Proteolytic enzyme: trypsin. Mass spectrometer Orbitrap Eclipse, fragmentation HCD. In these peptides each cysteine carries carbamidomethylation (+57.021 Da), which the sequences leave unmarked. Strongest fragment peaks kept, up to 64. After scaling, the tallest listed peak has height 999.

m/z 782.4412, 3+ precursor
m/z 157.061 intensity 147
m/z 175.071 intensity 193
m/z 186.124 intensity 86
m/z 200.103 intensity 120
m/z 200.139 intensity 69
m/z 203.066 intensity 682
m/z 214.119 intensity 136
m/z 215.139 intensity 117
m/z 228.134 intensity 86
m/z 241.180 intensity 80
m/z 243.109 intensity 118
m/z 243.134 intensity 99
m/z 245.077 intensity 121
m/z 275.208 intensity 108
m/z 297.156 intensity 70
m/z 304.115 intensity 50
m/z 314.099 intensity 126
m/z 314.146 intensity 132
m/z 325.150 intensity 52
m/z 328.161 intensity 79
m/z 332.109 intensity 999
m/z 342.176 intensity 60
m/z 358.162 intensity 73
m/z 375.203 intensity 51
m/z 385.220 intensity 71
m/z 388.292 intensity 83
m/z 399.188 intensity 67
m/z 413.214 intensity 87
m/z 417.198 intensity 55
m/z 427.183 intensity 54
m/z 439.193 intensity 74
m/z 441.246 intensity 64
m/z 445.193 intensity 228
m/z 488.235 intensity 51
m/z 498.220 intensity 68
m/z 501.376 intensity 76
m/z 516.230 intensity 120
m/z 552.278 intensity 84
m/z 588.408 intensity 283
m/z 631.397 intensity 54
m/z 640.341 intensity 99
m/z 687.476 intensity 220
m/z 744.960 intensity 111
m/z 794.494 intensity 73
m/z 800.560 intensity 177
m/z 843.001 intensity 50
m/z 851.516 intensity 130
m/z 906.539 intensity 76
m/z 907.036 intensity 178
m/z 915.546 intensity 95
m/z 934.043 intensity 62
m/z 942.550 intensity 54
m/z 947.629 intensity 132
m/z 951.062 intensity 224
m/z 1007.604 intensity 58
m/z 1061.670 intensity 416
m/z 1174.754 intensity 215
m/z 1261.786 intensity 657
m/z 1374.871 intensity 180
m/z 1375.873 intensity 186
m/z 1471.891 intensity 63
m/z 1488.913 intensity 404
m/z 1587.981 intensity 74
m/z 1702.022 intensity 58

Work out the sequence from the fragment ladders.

Precursor record: m/z 782.4412 | charge 3+ | neutral mass 2344.302 Da.

y ladder, starting at 19.018 for water plus a proton, read from the C-terminus:
y2 275.208: +256.190 = tentatively K + K
y3 388.292: +113.084 = L/I
y4 501.376: +113.084 = L/I
y5 588.408: +87.032 = S
y6 687.476: +99.068 = V
y7 800.560: +113.084 = L/I
y8 947.629: +147.069 = F
y9 1061.670: +114.041 = N
y10 1174.754: +113.084 = L/I
y11 1261.786: +87.032 = S
y12 1374.871: +113.085 = L/I
y13 1488.913: +114.042 = N
y14 1587.981: +99.068 = V
y15 1702.022: +114.041 = N
Delta mass, final y ion to intact peptide (MH+): 643.29 = an unassigned stretch

Reading from the N-terminal end, the b series starts at a proton (1.007):
b2 203.066: +202.059 = a gap that may be A + M, or D + S (this step gives no order)
b3 332.109: +129.043 = E
b4 445.193: +113.084 = L/I
b5 516.230: +71.037 = A

Given the precursor mass, the b ion at 516.230 and the y ion at 1702.022 break bonds that are 128.06 apart: Q

The steps fix [gap 202.059]ELAQNVNLSLNFLVSLL[gap 256.190], where a mass stands for residues that they leave open. Each L may be isoleucine.

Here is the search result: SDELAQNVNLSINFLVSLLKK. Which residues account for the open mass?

- SD: calculated 202.059, observed 202.059
- KK: calculated 256.190, observed 256.190
Peptide mass: 2344.300 Da (calculated).

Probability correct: 99%
Ion assignments: 332.11 -> b3; 203.07 -> b2; 1261.79 -> y11; 1061.67 -> y9; 1488.91 -> y13; 588.41 -> y5; 445.19 -> b4; 951.06 -> y17 2+; 687.48 -> y6; 1174.75 -> y10; 175.07 -> a2; 1375.87 -> y12 isotope; 1374.87 -> y12; 907.04 -> y16-NH3 2+; 800.56 -> y7; 214.12 -> NV internal; 947.63 -> y8; 314.15 -> AQN internal; 851.52 -> y15 2+; 314.10 -> b3-H2O; 245.08 -> DE internal; 516.23 -> b5; 200.10 -> AQ internal; 243.11 -> QN internal; 215.14 -> EL-CO internal; 744.96 -> y13 2+; 275.21 -> y2; 243.13 -> EL internal; 915.55 -> y16 2+; 413.21 -> AQNV internal; 228.13 -> NL internal; 186.12 -> NV-CO internal; 388.29 -> y3; 328.16 -> NVN internal; 501.38 -> y4; 906.54 -> y16-H2O 2+; 1587.98 -> y14; 794.49 -> y14 2+; 358.16 -> DEL internal; 200.14 -> NL-CO internal; 498.22 -> b5-H2O; 441.25 -> NVNL internal; 1471.89 -> y13-NH3; 342.18 -> QNV internal; 1007.60 -> y18 2+; 1702.02 -> y15; 417.20 -> a4; 942.55 -> y17-NH3 2+; 631.40 -> y11 2+; 427.18 -> b4-H2O; 375.20 -> INF internal; 488.24 -> a5; 304.12 -> a3; 843.00 -> y15-NH3 2+